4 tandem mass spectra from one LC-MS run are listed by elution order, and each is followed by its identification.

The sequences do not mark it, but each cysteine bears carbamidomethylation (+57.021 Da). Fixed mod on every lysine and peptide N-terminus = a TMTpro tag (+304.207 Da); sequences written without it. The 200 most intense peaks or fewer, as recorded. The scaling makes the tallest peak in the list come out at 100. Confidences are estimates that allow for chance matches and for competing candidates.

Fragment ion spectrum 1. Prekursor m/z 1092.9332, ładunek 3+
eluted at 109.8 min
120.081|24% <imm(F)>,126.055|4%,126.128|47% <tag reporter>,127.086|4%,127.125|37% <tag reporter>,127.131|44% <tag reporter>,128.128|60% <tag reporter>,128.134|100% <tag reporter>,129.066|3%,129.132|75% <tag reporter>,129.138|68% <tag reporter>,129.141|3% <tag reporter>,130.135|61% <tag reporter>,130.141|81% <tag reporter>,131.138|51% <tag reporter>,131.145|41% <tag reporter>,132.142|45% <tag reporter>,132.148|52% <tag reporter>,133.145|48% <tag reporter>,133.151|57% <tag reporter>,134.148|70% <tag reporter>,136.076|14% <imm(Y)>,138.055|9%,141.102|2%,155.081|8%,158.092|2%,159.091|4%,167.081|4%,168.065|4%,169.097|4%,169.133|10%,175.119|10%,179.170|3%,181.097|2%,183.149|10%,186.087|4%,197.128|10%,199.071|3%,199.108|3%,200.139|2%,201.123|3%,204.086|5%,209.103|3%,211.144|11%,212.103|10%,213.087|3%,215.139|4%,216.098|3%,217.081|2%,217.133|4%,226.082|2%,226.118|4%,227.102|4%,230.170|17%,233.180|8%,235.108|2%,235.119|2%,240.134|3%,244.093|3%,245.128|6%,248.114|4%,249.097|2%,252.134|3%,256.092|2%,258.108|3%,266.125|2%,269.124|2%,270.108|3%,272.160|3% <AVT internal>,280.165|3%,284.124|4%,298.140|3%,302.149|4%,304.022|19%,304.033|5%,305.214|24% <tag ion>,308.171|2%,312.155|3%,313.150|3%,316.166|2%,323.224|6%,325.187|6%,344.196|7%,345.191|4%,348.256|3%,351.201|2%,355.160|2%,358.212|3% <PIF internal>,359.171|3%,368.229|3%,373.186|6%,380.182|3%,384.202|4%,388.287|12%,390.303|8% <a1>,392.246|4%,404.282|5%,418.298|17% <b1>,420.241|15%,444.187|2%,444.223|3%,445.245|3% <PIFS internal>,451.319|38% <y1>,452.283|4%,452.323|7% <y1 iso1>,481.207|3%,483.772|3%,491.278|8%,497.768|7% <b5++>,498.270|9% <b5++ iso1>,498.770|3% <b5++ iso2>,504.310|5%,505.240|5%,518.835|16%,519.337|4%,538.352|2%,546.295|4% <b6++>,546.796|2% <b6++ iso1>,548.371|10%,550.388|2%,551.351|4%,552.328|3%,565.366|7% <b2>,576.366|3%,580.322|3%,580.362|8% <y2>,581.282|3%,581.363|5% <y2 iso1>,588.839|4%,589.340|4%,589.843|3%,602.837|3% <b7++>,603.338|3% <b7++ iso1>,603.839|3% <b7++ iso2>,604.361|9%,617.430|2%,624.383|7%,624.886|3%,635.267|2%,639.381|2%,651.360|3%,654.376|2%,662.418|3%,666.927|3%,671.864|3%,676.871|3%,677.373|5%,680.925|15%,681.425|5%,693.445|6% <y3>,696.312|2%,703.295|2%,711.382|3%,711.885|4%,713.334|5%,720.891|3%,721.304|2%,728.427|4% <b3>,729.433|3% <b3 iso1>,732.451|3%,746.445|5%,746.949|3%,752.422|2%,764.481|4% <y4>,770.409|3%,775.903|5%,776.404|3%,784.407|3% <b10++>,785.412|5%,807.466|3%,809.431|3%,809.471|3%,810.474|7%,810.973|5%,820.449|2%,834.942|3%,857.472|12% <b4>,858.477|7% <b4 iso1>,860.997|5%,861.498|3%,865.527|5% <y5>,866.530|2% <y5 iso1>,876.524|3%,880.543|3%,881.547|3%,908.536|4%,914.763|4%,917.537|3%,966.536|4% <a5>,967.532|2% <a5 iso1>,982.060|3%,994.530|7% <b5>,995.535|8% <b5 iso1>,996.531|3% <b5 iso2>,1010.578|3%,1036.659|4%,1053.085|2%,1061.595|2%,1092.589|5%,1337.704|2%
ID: LFYEHPIFSEVISDQEAVTAIEK picked at isotope +3
How sure: highly likely
Molecular formula: C139[13C]14H235N29[15N]4O45; Theoretical neutral mass: 3272.7466 Da; Explained intensity: 65%; Organism: Rattus norvegicus

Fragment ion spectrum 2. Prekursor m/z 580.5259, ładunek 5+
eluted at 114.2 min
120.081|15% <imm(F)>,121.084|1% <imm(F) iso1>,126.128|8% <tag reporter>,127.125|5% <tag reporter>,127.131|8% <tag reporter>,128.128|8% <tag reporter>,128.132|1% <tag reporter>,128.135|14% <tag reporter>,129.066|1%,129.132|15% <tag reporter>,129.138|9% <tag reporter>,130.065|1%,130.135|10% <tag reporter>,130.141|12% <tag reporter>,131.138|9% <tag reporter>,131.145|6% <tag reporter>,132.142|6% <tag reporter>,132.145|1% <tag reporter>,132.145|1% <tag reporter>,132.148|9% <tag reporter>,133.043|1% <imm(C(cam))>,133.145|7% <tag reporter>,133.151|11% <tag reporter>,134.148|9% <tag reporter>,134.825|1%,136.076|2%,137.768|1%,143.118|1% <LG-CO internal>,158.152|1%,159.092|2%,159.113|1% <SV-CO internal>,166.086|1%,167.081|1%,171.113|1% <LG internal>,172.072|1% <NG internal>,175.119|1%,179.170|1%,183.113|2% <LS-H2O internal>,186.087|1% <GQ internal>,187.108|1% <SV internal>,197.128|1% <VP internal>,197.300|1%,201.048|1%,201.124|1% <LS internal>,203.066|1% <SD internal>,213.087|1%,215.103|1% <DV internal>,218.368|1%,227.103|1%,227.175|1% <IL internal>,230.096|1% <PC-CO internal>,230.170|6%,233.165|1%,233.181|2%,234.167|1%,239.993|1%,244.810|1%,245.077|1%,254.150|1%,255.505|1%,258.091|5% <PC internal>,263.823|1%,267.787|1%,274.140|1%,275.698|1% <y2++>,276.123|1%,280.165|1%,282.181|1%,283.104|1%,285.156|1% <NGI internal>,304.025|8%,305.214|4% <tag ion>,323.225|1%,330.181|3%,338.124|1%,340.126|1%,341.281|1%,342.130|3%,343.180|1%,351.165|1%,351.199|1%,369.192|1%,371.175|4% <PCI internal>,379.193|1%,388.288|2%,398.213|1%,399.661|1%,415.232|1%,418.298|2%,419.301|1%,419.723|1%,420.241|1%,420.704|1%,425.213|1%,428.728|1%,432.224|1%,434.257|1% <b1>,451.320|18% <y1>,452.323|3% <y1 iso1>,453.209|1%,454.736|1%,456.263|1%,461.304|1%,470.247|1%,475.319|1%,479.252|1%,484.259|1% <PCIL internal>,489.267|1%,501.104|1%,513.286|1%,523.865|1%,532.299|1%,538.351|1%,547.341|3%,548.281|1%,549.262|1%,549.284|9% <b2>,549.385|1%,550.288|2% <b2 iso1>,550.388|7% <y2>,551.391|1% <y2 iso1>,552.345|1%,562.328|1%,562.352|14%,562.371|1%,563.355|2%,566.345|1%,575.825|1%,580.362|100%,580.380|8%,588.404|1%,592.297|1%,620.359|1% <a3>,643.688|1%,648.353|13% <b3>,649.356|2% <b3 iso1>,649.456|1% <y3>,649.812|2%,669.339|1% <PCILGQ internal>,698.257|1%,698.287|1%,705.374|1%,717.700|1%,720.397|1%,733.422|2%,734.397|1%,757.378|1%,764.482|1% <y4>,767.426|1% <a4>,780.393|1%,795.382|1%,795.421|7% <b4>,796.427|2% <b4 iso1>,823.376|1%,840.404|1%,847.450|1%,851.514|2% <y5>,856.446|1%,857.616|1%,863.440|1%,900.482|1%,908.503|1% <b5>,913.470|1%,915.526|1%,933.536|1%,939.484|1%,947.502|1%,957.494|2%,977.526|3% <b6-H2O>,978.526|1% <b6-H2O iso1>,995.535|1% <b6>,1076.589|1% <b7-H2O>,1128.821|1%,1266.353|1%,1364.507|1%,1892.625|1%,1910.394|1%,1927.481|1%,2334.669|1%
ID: EDVFLSVPCILGQNGISDVVK picked at isotope +1
How sure: highly likely
Runners-up: EDVFLSVPCILGQN(deam)GISDVVK (less likely)
Either deamidation, or the instrument picked a heavier isotope.
Molecular formula: C117[13C]14H215N27[15N]4O39S; Theoretical neutral mass: 2896.5865 Da; Explained intensity: 55%

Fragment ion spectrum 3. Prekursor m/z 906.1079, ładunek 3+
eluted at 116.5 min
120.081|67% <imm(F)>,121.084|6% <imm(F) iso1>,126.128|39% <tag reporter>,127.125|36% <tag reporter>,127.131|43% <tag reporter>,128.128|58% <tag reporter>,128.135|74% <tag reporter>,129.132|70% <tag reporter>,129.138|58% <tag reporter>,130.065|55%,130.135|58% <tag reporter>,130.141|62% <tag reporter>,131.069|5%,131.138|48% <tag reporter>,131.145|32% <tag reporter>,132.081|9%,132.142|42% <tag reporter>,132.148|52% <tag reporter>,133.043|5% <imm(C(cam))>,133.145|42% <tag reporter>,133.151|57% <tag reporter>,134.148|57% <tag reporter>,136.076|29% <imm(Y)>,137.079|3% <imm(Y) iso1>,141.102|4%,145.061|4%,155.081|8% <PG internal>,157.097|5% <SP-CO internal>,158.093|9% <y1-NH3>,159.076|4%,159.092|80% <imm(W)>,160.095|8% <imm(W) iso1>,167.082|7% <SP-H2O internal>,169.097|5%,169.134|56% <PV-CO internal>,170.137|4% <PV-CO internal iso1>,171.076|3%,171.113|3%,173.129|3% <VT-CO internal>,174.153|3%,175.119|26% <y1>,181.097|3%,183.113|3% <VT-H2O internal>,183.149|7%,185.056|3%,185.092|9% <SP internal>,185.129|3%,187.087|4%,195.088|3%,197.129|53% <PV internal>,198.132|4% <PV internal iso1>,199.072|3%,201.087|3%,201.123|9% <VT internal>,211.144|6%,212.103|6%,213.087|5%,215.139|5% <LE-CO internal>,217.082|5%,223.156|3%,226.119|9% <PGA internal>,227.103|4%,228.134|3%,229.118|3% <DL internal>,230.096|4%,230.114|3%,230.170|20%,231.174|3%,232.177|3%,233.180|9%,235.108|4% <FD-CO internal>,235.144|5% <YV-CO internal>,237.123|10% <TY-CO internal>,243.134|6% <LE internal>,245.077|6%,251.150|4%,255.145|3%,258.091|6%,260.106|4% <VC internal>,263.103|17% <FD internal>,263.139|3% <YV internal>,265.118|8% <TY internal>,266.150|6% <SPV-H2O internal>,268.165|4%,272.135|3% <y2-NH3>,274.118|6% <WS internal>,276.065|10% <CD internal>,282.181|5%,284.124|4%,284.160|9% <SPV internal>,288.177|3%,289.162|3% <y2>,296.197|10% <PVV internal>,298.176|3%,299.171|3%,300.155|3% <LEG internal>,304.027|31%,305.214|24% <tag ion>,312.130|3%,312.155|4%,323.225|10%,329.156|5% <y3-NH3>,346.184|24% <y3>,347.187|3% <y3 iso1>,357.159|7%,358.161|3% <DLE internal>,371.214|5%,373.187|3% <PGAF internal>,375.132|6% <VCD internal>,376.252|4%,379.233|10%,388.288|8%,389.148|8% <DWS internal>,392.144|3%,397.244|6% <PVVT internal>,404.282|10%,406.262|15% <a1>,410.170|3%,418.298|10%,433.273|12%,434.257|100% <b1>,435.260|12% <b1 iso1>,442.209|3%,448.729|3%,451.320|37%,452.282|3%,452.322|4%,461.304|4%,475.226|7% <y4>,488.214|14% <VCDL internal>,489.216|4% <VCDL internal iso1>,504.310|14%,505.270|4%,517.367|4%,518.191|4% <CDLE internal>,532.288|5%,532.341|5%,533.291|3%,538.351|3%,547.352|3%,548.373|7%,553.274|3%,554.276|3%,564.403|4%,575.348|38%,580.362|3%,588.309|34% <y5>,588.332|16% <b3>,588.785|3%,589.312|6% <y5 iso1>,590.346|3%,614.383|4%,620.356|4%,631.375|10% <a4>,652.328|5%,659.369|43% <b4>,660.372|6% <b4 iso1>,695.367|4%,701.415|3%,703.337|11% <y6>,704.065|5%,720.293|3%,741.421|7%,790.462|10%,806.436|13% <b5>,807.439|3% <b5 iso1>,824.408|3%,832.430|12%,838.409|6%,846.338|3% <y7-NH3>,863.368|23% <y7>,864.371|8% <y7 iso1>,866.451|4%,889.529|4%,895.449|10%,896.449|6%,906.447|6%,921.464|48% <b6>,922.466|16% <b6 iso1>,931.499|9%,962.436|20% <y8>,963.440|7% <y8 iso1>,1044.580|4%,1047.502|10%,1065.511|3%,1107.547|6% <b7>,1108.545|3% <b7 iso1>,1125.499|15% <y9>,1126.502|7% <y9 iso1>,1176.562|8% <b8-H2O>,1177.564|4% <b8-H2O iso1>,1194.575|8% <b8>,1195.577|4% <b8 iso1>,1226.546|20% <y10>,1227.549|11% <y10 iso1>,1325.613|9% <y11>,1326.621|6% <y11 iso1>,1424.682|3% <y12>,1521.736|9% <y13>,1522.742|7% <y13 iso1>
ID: EPGAFDWSPVVTYVCDLEGNR picked at isotope +1
How sure: almost certain
Molecular formula: C115[13C]7H180N28[15N]2O38S; Theoretical neutral mass: 2714.2971 Da; Explained intensity: 76%; Organism: Rattus norvegicus

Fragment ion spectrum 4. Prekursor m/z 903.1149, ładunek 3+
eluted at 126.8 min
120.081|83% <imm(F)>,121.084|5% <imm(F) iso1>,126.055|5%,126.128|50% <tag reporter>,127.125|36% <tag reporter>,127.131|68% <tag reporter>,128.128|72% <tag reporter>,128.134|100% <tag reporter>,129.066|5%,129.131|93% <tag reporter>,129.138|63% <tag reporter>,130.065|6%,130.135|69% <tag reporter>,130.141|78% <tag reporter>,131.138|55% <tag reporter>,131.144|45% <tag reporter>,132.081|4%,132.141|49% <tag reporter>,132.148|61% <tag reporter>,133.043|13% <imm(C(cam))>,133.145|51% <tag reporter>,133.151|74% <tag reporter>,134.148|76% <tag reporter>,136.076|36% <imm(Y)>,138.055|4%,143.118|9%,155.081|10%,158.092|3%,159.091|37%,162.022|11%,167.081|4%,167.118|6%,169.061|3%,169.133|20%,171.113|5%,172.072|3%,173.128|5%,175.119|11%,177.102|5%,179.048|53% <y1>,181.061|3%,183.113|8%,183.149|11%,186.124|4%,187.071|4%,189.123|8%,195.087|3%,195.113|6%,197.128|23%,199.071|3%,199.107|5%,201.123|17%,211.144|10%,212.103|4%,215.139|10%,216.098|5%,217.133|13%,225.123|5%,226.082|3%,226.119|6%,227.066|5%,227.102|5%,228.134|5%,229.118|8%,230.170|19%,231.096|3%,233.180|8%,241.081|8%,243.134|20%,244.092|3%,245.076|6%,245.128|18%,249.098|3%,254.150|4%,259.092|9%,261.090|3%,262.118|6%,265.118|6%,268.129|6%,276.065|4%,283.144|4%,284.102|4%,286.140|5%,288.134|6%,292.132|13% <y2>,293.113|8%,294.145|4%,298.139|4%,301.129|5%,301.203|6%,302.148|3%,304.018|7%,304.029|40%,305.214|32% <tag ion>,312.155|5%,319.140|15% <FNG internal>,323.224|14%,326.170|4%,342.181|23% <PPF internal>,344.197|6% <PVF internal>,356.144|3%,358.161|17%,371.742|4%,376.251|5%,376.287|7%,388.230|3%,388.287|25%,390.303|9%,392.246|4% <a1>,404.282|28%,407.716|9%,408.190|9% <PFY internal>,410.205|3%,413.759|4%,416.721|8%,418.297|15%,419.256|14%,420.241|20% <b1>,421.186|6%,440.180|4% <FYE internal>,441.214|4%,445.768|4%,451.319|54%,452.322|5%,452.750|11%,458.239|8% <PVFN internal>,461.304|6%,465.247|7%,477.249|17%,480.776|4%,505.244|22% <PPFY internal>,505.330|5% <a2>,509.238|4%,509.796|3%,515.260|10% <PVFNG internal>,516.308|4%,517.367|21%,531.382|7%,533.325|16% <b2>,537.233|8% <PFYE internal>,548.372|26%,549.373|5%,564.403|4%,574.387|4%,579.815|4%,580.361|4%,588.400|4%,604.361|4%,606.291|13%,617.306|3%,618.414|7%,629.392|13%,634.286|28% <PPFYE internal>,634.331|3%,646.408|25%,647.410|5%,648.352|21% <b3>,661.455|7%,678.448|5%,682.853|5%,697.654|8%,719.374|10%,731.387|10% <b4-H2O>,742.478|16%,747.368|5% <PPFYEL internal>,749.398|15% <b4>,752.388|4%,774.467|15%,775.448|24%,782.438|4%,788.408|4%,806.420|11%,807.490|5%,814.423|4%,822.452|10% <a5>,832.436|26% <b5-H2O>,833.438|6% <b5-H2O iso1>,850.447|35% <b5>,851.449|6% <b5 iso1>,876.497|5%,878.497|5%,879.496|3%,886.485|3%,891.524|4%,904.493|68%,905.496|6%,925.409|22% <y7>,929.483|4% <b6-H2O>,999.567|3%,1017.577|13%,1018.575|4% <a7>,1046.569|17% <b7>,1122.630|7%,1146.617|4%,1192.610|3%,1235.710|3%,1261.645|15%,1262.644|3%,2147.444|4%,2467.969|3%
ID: DIDTTPVFNGFASLPPFYELC
How sure: highly likely
Molecular formula: C120[13C]7H184N24[15N]2O37S; Theoretical neutral mass: 2706.3212 Da; Explained intensity: 56%

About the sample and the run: Organism: Rattus norvegicus. Conditions of this sample: strain: Wistar (RjHan:WI), male; material: liver; fraction: 2. Peptides were generated by digestion with trypsin. Tandem mass spectra were obtained on Q Exactive HF by means of HCD fragmentation.